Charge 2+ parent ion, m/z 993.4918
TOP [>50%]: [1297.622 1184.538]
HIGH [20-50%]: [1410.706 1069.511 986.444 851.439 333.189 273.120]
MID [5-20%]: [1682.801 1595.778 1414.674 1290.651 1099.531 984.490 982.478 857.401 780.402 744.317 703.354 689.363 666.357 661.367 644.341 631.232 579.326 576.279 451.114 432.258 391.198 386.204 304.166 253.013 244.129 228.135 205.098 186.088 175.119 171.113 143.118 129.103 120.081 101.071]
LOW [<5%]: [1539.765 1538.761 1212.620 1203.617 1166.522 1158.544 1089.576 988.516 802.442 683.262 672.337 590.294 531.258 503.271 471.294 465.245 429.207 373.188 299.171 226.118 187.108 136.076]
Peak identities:
- y11, 1184.538
- y12, 1297.622
- y10, 1069.511
- y13, 1410.706
- y3, 333.189
- y8, 851.439
- int SGQ, 273.120
- y7, 780.402
- F immonium, 120.081
- y9, 982.478
- y1, 175.119
- y15, 1595.778
- int SGQL, 386.204
- b2, 205.098
- y4, 432.258
- b7, 689.363
- b6, 576.279
- y6, 666.357
- Q immonium, 101.071
- b3, 304.166
- a7, 661.367
- b4, 391.198
- parent-H2O++, 984.490
- y5, 579.326
- int GVS, 244.129
- int GQ, 186.088
- b8, 802.442
- y14 isotope, 1539.765
- y14, 1538.761
- int GQL, 299.171
- int VS, 187.108
- int GVS-H2O, 226.118
- y11-H2O, 1166.522
- b4-H2O, 373.188
- b7-NH3, 672.337
Hits:
- FGVSGQLIDSMANSFVGTR, 99%
Modifications: none | Chemical formula: C86H136N24O28S | Precursor mass error: +0.7 ppm | Cleavages seen: 16 of 18 | Neutral mass: 1984.969 Da | Residues the ladder does not order: F1-G2, G17-T18

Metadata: Sample: Homo sapiens. Sample conditions: material: kidney tissue; method: LC-MS/MS, Q Exactive HF. The experiment used HCD for fragmentation.